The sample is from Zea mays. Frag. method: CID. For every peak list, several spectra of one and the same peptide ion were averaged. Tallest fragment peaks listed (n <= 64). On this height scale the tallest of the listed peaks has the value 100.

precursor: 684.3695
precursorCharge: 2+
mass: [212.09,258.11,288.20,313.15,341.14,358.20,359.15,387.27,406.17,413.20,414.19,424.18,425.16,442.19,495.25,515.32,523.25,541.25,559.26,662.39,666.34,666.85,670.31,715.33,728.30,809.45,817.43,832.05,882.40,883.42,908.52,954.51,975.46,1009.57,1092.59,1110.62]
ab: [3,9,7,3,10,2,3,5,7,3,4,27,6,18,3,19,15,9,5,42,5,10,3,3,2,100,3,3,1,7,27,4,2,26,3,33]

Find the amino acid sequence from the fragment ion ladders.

The neutral mass is 1366.724 Da for the 2+ precursor at m/z 684.3695.

Starting from water plus a proton (19.018), the y series reads from the C-terminus:
y2 288.20: +269.18 = tentatively L/I + R, order unknown
y3 387.27: +99.07 = V
y4 515.32: +128.05 = Q
y5 662.39: +147.07 = F
y6 809.45: +147.06 = F
y7 908.52: +99.07 = V
y8 1009.57: +101.05 = T
y9 1110.62: +101.05 = T
How far from the last y ion to MH+? 257.11 = tentatively A + W, or E + Q, order unknown

Start at 1.007 (a proton) and follow the b series from the N-terminus:
b2 258.11: +257.10 = tentatively A + W, or E + Q, order unknown
b3 359.15: +101.04 = T
b5 559.26: +200.11 = tentatively L/I + S, or T + V, order unknown

So far the sequence reads [257.10 Da]TTVFFQV[269.18 Da], with masses in place of the unread parts.

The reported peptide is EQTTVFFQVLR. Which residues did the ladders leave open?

257.10 = EQ (calculated 257.101)
269.18 = LR (calculated 269.185)
The peptide's calculated mass is 1366.725 Da.

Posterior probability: 0.99
Peak assignments: y(2)+ = 288.20; y(3)+ = 387.27; y(4)+ = 515.32; y(5)+ = 662.39; y(6)+ = 809.45; y(7)+ = 908.52; y(8)+ = 1009.57; y(9)+ = 1110.62; b(2)+ = 258.11; b(3)+ = 359.15; b(5)+ = 559.26; b(3)-H2O+ = 341.14; b(4)-H2O+ = 442.19; b(5)-H2O+ = 541.25; int. TVFF = 495.25